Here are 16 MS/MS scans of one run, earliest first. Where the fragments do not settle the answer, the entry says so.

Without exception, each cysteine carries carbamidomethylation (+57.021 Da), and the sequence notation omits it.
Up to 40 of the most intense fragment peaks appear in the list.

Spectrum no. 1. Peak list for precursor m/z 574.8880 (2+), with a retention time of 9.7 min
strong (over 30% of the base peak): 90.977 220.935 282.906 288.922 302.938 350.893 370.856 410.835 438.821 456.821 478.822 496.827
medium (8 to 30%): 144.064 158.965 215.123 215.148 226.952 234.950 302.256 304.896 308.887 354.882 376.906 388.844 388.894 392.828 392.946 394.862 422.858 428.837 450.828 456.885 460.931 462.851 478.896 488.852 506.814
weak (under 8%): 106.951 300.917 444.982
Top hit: not identified
Measured neutral mass: 1147.761 Da

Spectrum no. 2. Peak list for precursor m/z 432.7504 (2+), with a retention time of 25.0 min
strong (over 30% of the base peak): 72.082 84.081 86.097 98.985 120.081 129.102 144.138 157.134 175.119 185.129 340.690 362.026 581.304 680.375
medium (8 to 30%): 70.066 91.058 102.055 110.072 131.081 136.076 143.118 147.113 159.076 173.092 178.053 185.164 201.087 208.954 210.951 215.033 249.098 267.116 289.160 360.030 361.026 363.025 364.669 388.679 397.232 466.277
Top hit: ALVDKYR
Match confidence: 85%
Competing matches: none close
Formula: C39H65N11O11; Intensity explained: 46%; Cleavages seen: 5 of 6; Protein: Nitrite/Sulfite reductase ferredoxin-like domain-containing protein (Esi_0346_0011, D7FYK2); Taxon: Ectocarpus siliculosus; Measured neutral mass: 863.486 Da
What each peak is:
| m/z | ion |
|---|---|
| 72.082 | imm V |
| 84.081 | imm K-NH3 |
| 86.097 | imm L/I |
| 136.076 | imm Y |
| 157.134 | a2 |
| 175.119 | y1 |
| 185.129 | b2 |
| 340.690 | y5++ |
| 397.232 | y6++ |
| 466.277 | y3 |
| 581.304 | y4 |
| 680.375 | y5 |

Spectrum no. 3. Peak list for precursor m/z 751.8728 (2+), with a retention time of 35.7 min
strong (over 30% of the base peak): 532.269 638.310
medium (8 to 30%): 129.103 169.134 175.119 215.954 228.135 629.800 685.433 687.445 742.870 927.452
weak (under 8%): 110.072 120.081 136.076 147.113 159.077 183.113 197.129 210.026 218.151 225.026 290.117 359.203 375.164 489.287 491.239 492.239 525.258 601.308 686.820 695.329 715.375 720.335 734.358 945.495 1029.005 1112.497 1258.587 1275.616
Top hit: unidentified
Measured neutral mass: 1501.731 Da

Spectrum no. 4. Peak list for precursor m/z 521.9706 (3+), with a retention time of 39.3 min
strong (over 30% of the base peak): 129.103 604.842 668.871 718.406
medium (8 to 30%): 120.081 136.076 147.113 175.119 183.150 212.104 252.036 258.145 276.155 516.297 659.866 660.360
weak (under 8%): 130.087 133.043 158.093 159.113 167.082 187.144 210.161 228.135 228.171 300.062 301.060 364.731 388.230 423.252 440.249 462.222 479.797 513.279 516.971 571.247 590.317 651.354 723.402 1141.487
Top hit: KVQYSLTSIRGVGR
Match confidence: 99%
Competing matches: none close
Formula: C68H118N22O20; Intensity explained: 54%; Cleavages seen: 7 of 13; Protein: 40S ribosomal protein S18 (Esi_0174_0006, D8LGL2); Taxon: Ectocarpus siliculosus; Measured neutral mass: 1562.890 Da
What each peak is:
| m/z | ion |
|---|---|
| 136.076 | imm Y |
| 158.093 | y1-NH3 |
| 175.119 | y1 |
| 210.161 | b2-H2O |
| 228.135 | int VQ |
| 228.171 | b2 |
| 388.230 | y4 |
| 423.252 | y8++ |
| 479.797 | y9++ |
| 516.297 | precursor-NH3+++ |
| 604.842 | y11++ |
| 659.866 | y12-H2O++ |
| 660.360 | y12-NH3++ |
| 668.871 | y12++ |
| 718.406 | y13++ |

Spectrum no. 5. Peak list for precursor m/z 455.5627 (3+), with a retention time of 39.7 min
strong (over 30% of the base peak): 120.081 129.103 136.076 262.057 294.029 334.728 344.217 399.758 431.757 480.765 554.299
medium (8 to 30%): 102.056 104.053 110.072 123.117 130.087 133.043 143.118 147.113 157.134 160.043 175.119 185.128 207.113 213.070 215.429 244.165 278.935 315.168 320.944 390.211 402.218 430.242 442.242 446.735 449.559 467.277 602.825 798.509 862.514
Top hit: CPFTGDVSIRGR
Match confidence: 98%
Competing matches: none close
Formula: C57H93N19O18S; Intensity explained: 32%; Cleavages seen: 6 of 11; Protein: Small ribosomal subunit protein uS17 (Esi_0002_0268, D7FQB6); Taxon: Ectocarpus siliculosus; Measured neutral mass: 1363.666 Da
What each peak is:
| m/z | ion |
|---|---|
| 120.081 | imm F |
| 133.043 | a1 |
| 175.119 | y1 |
| 344.217 | y6++ |
| 402.218 | y11+++ |
| 430.242 | y8++ |
| 449.559 | precursor-H2O+++ |
| 480.765 | y9++ |
| 554.299 | y10++ |
| 602.825 | y11++ |

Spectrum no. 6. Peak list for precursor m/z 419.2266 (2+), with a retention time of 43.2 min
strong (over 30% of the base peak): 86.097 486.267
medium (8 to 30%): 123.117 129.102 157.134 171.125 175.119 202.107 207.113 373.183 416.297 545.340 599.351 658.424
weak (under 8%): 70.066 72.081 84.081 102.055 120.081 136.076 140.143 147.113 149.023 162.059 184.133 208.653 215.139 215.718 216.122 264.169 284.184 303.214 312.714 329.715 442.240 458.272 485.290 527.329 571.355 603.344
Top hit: SFVESLR
Match confidence: 25%
Competing matches: none close
Measured neutral mass: 836.439 Da
What each peak is:
| m/z | ion |
|---|---|
| 72.081 | imm V |
| 86.097 | imm L/I |
| 102.055 | imm E |
| 120.081 | imm F |
| 175.119 | y1 |
| 207.113 | a2 |
| 486.267 | y4-H2O |
| 603.344 | y5 |
Likely also present: RDTLLLELKR (3+), giving y2 303.214, b3 373.183, y3 416.297, y4 545.340, b5 599.351, y5 658.424

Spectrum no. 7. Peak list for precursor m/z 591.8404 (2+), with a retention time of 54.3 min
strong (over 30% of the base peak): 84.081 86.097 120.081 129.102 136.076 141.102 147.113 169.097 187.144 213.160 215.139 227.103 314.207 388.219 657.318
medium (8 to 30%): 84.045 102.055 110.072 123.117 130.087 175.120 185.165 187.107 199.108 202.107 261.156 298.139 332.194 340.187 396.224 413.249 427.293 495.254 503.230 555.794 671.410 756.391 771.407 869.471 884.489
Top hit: no confident match
Measured neutral mass: 1181.666 Da

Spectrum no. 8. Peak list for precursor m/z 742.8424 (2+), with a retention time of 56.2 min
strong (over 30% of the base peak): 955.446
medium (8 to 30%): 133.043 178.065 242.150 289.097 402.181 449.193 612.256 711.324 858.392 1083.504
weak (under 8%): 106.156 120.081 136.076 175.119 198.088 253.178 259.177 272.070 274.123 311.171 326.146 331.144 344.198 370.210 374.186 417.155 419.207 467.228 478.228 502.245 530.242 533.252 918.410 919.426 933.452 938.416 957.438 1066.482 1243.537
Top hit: no peptide assigned
Measured neutral mass: 1483.670 Da

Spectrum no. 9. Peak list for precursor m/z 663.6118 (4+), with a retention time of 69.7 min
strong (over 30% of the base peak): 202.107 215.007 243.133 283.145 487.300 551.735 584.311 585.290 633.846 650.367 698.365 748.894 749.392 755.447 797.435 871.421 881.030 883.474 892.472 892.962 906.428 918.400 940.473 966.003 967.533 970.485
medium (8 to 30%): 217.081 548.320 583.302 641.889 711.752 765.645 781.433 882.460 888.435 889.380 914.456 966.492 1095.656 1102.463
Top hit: unknown
Measured neutral mass: 2650.418 Da

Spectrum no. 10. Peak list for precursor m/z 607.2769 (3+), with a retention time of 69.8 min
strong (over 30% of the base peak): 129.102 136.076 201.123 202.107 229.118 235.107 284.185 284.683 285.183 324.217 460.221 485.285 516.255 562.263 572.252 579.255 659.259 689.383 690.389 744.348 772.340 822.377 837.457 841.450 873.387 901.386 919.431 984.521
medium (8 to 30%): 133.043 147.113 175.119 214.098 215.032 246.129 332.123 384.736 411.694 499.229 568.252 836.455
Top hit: unknown
Measured neutral mass: 1818.809 Da

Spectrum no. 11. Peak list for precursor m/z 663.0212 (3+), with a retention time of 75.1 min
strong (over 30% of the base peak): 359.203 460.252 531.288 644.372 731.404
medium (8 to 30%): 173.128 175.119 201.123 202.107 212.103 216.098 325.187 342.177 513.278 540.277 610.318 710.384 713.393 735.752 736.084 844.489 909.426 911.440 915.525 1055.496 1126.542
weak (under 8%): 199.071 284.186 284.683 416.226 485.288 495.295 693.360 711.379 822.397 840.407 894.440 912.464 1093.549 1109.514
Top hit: unknown
Measured neutral mass: 1986.042 Da

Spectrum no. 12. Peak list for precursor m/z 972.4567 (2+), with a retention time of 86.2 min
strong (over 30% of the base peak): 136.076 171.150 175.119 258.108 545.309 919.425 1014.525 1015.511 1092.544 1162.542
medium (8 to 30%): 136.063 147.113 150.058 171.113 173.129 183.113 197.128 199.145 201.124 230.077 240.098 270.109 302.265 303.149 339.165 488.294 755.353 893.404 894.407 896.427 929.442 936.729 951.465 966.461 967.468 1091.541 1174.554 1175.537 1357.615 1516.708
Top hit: EQVANDLCPWWGPMIK
Match confidence: 90%
Competing matches: none close
Formula: C88H130N22O24S2; Intensity explained: 22%; Cleavages seen: 7 of 15; Protein: Sup35, eukaryotic translation termination factor eRF3 (Sup35, D7G008); Taxon: Ectocarpus siliculosus; Measured neutral mass: 1942.899 Da
What each peak is:
| m/z | ion |
|---|---|
| 147.113 | y1 |
| 240.098 | b2-H2O |
| 258.108 | b2 |
| 339.165 | b3-H2O |
| 488.294 | y4 |
| 545.309 | y5 |
| 1014.525 | y8 |
| 1174.554 | y9 |
| 1516.708 | y12 |

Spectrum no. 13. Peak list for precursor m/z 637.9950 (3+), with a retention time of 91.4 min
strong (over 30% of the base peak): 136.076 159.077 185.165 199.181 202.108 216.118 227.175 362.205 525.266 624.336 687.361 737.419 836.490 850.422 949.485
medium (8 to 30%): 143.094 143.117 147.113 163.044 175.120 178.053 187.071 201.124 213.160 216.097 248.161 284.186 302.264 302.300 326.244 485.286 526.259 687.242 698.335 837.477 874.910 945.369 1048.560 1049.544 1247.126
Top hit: DAQEGEGYLIVLVYNTK
Match confidence: 99%
Competing matches: none close
Formula: C86H134N20O29; Intensity explained: 35%; Cleavages seen: 8 of 16; Protein: Carotenoid oxygenase (Esi_0023_0168, D8LJ08); Taxon: Ectocarpus siliculosus; Measured neutral mass: 1910.963 Da
What each peak is:
| m/z | ion |
|---|---|
| 136.076 | imm Y |
| 147.113 | y1 |
| 159.077 | a2 |
| 187.071 | b2 |
| 248.161 | y2 |
| 326.244 | int LIV |
| 362.205 | y3 |
| 525.266 | y4 |
| 624.336 | y5 |
| 737.419 | y6 |
| 836.490 | y7 |

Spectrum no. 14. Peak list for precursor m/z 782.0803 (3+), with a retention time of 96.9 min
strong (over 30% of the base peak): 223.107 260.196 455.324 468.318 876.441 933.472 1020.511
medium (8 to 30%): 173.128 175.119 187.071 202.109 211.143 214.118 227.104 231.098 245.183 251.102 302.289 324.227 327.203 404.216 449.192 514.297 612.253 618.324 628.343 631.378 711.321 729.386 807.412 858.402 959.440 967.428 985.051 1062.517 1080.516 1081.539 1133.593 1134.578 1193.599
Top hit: no confident match
Measured neutral mass: 2343.219 Da

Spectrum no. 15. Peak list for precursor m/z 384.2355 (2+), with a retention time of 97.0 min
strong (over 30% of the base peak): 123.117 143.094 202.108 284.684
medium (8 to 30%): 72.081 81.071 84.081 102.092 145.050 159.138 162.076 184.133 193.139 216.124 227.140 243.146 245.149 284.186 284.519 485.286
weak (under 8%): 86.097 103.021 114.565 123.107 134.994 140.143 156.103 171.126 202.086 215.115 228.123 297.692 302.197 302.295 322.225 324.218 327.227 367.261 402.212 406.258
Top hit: no confident match
Measured neutral mass: 766.456 Da

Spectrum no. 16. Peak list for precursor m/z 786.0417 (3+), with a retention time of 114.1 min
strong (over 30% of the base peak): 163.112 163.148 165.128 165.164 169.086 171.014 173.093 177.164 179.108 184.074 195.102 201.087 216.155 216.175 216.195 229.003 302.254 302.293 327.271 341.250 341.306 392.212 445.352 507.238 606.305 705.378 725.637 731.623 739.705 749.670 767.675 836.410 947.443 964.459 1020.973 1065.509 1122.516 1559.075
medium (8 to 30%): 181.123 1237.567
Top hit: none found
Measured neutral mass: 2355.103 Da

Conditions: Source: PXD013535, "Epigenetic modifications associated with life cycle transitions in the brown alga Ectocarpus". Sample: Ectocarpus siliculosus. Protein digestion was performed with trypsin. Precursors were fragmented using HCD; instrument: Q Exactive HF-X.